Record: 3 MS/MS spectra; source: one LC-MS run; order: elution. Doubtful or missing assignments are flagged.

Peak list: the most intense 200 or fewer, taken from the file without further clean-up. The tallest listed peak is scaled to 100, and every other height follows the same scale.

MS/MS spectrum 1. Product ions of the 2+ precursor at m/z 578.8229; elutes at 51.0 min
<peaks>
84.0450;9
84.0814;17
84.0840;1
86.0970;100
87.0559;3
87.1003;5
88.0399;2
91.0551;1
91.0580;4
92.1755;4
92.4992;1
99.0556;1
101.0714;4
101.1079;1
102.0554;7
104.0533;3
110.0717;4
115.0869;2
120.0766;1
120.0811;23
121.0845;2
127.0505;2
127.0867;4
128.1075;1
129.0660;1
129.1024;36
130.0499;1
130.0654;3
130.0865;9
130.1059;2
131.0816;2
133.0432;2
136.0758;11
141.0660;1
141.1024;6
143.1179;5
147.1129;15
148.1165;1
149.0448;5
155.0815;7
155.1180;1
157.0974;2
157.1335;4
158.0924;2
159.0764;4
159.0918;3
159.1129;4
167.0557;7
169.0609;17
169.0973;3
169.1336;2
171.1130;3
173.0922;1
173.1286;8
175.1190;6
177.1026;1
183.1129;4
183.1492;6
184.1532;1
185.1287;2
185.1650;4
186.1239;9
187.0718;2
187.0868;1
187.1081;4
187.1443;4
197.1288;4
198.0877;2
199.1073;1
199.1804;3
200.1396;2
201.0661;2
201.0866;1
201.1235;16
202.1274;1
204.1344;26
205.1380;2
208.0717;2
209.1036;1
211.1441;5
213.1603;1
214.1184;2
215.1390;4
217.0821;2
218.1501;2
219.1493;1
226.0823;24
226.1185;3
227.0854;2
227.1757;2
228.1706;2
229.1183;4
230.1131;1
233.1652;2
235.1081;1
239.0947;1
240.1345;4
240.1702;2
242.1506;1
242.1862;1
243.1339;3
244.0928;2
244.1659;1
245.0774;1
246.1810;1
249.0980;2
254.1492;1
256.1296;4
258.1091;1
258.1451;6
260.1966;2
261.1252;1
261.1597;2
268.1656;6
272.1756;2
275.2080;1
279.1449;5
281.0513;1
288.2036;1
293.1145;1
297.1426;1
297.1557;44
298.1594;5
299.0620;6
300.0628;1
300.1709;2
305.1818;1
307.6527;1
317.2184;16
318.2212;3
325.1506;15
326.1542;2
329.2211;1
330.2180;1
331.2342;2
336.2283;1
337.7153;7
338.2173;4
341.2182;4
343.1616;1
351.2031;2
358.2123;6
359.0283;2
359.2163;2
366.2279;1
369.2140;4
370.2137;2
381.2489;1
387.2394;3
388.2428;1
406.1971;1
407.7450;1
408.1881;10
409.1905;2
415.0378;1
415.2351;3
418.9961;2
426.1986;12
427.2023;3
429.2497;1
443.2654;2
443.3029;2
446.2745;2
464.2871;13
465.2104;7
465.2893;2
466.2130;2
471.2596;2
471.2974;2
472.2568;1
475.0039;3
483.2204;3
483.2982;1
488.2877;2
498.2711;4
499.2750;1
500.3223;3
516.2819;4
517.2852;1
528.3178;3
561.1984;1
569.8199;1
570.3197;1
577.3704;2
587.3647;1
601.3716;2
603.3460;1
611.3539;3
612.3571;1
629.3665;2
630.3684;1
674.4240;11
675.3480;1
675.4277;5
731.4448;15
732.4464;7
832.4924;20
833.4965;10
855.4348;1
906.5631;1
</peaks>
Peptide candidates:
#1 AN(-nh3)GVTGPLFLGK (75%)
#2 something unlisted (25%)
Ions assigned: 147.1129 -> y1; 204.1344 -> y2; 317.2184 -> y3; 464.2871 -> y4; 674.4240 -> y6; 337.7153 -> y6^2; 731.4448 -> y7; 366.2279 -> y7^2; 832.4924 -> y8; 169.0609 -> b2; 226.0823 -> b3; 325.1506 -> b4; 426.1986 -> b5; 483.2204 -> b6; 129.1024 -> y1-H2O; 130.0865 -> y1-NH3; 186.1239 -> y2-H2O; 187.1081 -> y2-NH3; 446.2745 -> y4-H2O; 407.7450 -> y8-H2O^2; 208.0717 -> b3-H2O; 408.1881 -> b5-H2O; 465.2104 -> b6-H2O; 675.3480 -> b8-H2O; 141.0660 -> a2; 198.0877 -> a3; 297.1557 -> a4; 569.8199 -> precursor-H2O^2; 127.0867 -> int(GP-CO); 131.0816 -> int(TG-CO); 143.1179 -> int(LG-CO); 155.0815 -> int(GP); 157.0974 -> int(GV); 159.0764 -> int(TG); 171.1130 -> int(LG); 173.1286 -> int(VT-CO); 183.1129 -> int(VT-H2O); 183.1492 -> int(PL-CO); 201.1235 -> int(VT); 211.1441 -> int(PL); 233.1652 -> int(LF-CO); 240.1345 -> int(GVT-H2O); 256.1296 -> int(TGP); 258.1451 -> int(GVT); 261.1597 -> int(LF); 268.1656 -> int(GPL); 358.2123 -> int(PLF); 369.2140 -> int(TGPL); 415.2351 -> int(GPLF); 471.2974 -> int(PLFL); 528.3178 -> int(PLFLG); 84.0814 -> Imm-K-NH3; 86.0970 -> Imm-L/I; 101.1079 -> Imm-K; 120.0811 -> Imm-F; 87.1003 -> Imm-L/I isotope; 121.0845 -> Imm-F isotope; 148.1165 -> y1 isotope; 184.1532 -> int(PL-CO) isotope; 202.1274 -> int(VT) isotope; 205.1380 -> y2 isotope; 227.0854 -> b3 isotope; 298.1594 -> a4 isotope; 318.2212 -> y3 isotope; 326.1542 -> b4 isotope; 338.2173 -> y6^2 isotope; 359.2163 -> int(PLF) isotope; 370.2137 -> int(TGPL) isotope; 409.1905 -> b5-H2O isotope; 427.2023 -> b5 isotope; 465.2893 -> y4 isotope; 466.2130 -> b6-H2O isotope; 570.3197 -> precursor-H2O^2 isotope; 675.4277 -> y6 isotope; 732.4464 -> y7 isotope; 833.4965 -> y8 isotope

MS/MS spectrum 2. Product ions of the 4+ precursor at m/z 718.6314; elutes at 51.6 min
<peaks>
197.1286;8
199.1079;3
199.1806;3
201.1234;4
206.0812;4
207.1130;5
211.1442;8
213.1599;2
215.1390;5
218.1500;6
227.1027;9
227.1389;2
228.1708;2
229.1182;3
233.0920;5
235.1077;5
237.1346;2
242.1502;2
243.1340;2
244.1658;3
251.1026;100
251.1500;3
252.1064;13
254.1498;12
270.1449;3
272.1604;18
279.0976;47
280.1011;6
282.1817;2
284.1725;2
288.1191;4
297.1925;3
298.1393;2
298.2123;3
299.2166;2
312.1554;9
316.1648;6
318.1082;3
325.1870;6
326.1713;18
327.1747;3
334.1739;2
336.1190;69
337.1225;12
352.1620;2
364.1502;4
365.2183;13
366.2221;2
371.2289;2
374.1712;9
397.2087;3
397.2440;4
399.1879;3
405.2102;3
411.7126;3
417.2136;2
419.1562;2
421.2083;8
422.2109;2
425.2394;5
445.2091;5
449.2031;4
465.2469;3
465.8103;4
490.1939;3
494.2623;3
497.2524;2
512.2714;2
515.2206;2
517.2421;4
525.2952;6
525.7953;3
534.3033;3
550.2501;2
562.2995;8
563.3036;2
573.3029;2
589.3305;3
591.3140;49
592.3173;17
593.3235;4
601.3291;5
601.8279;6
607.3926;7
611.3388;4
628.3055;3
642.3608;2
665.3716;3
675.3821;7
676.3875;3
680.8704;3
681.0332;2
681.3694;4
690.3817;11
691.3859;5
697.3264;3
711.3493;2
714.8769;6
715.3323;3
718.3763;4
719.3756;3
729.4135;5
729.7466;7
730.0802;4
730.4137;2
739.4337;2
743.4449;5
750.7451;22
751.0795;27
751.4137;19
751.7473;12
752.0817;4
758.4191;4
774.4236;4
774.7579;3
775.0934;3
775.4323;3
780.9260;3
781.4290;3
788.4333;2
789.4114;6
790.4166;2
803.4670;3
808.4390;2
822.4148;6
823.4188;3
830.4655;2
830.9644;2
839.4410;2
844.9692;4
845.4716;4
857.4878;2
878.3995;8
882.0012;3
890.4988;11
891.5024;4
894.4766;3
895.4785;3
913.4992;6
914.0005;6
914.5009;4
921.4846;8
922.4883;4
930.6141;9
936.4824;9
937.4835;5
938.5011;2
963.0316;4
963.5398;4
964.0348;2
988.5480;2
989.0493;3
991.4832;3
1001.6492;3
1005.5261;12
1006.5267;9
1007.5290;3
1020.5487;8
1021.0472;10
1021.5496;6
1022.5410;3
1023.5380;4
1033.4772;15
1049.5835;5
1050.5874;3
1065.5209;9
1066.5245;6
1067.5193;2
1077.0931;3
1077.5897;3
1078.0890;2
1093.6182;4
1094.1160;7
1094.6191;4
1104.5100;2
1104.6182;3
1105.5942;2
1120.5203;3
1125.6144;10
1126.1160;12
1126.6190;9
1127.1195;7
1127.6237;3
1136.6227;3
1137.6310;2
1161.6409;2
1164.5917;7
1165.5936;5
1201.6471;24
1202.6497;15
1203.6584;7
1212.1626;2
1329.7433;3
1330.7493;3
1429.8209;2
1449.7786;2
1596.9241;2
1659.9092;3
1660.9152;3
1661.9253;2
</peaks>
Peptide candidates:
#1 DYGITAPIDVHLM(ox)VKPVDSIVPEFAK via the M+1 peak (99%)
Matched intensity: 71%
Ions assigned: 218.1500 -> y2; 365.2183 -> y3; 494.2623 -> y4; 591.3140 -> y5; 690.3817 -> y6; 803.4670 -> y7; 890.4988 -> y8; 1005.5261 -> y9; 1201.6471 -> y11; 601.3291 -> y11^2; 1329.7433 -> y12; 665.3716 -> y12^2; 788.4333 -> y14^2; 844.9692 -> y15^2; 913.4992 -> y16^2; 963.0316 -> y17^2; 642.3608 -> y17^3; 1020.5487 -> y18^2; 1077.0931 -> y19^2; 1125.6144 -> y20^2; 750.7451 -> y20^3; 774.4236 -> y21^3; 279.0976 -> b2; 336.1190 -> b3; 449.2031 -> b4; 550.2501 -> b5; 201.1234 -> y2-NH3; 573.3029 -> y5-H2O; 988.5480 -> y18-CH4SO^2; 1093.6182 -> y20-CH4SO^2; 318.1082 -> b3-H2O; 251.1026 -> a2; 421.2083 -> a4; 718.3763 -> precursor^4; 197.1286 -> int(PV); 199.1079 -> int(PE-CO); 211.1442 -> int(PI); 213.1599 -> int(IV); 215.1390 -> int(IT); 227.1027 -> int(PE); 228.1708 -> int(VK); 229.1182 -> int(ID); 237.1346 -> int(VH); 251.1500 -> int(HL); 254.1498 -> int(GIT-H2O); 270.1449 -> int(TAP); 272.1604 -> int(GIT); 282.1817 -> int(API); 312.1554 -> int(PVD); 326.1713 -> int(PID); 334.1739 -> int(YGI); 352.1620 -> int(DVH); 374.1712 -> int(PEF); 397.2087 -> int(APID); 397.2440 -> int(SIVP); 399.1879 -> int(PVDS); 425.2394 -> int(PIDV); 445.2091 -> int(PEFA); 465.2469 -> int(IDVH); 497.2524 -> int(VHLM(ox)); 512.2714 -> int(PVDSI); 562.2995 -> int(PIDVH); 611.3388 -> int(PVDSIV); 675.3821 -> int(PIDVHL); 252.1064 -> a2 isotope; 280.1011 -> b2 isotope; 327.1747 -> int(PID) isotope; 337.1225 -> b3 isotope; 366.2221 -> y3 isotope; 422.2109 -> a4 isotope; 563.3036 -> int(PIDVH) isotope; 592.3173 -> y5 isotope; 593.3235 -> y5 2nd isotope; 601.8279 -> y11^2 isotope; 676.3875 -> int(PIDVHL) isotope; 691.3859 -> y6 isotope; 751.0795 -> y20^3 isotope; 751.4137 -> y20^3 2nd isotope; 751.7473 -> y20^3 3rd isotope; 774.7579 -> y21^3 isotope; 775.0934 -> y21^3 2nd isotope; 775.4323 -> y21^3 3rd isotope; 845.4716 -> y15^2 isotope; 891.5024 -> y8 isotope; 914.0005 -> y16^2 isotope; 914.5009 -> y16^2 2nd isotope; 963.5398 -> y17^2 isotope; 964.0348 -> y17^2 2nd isotope; 989.0493 -> y18-CH4SO^2 isotope; 1006.5267 -> y9 isotope; 1007.5290 -> y9 2nd isotope; 1021.0472 -> y18^2 isotope; 1021.5496 -> y18^2 2nd isotope; 1077.5897 -> y19^2 isotope; 1078.0890 -> y19^2 2nd isotope; 1094.1160 -> y20-CH4SO^2 isotope; 1094.6191 -> y20-CH4SO^2 2nd isotope; 1126.1160 -> y20^2 isotope; 1126.6190 -> y20^2 2nd isotope; 1127.1195 -> y20^2 3rd isotope; 1202.6497 -> y11 isotope; 1203.6584 -> y11 2nd isotope; 1330.7493 -> y12 isotope

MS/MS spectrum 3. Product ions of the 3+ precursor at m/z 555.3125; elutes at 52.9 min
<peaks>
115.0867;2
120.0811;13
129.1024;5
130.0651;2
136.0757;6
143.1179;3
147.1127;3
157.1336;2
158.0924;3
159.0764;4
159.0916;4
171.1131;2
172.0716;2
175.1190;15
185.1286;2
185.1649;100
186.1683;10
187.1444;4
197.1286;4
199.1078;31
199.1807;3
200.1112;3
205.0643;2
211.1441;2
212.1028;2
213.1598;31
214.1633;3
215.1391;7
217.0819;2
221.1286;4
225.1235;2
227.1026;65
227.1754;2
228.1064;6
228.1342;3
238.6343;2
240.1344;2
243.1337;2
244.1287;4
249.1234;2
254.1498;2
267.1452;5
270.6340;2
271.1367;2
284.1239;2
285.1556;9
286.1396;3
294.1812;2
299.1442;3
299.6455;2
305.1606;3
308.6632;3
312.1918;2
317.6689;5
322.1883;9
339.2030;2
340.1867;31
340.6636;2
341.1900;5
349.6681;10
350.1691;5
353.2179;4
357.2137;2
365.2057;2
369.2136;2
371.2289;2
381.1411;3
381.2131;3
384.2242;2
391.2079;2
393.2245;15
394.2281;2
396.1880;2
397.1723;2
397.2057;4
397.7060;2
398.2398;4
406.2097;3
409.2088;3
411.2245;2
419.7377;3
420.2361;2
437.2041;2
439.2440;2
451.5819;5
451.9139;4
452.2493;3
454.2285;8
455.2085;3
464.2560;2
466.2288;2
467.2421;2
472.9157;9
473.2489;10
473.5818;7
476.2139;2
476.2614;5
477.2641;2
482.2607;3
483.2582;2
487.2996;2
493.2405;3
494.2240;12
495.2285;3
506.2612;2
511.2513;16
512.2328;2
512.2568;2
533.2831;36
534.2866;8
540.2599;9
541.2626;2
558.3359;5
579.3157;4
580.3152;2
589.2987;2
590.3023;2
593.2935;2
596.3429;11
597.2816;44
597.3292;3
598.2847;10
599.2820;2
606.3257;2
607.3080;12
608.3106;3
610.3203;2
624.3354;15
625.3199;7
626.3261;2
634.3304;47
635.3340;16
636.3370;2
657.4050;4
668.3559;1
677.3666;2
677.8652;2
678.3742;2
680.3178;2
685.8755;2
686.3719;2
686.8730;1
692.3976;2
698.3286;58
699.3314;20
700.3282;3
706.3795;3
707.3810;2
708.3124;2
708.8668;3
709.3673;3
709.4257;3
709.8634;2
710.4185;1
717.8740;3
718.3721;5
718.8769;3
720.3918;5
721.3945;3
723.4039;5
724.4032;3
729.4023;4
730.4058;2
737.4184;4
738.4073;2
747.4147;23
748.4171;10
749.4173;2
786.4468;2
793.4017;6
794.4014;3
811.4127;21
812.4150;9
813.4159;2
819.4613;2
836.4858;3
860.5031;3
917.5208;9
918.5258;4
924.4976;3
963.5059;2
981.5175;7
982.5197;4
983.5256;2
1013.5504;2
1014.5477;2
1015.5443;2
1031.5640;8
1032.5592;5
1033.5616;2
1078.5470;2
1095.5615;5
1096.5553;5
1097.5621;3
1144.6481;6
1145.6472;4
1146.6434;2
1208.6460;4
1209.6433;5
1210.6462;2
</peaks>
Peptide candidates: unknown

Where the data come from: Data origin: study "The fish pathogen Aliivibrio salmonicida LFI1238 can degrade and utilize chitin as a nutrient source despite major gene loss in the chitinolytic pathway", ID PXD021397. Derived from Aliivibrio salmonicida LFI1238. Experimental condition: strain: LFI1238; medium: minimal medium with 1% beta-chitin as sole carbon source; time: mid-exponential phase. Peptides were produced with trypsin as the protease. Recorded with HCD fragmentation (instrument: Q Exactive).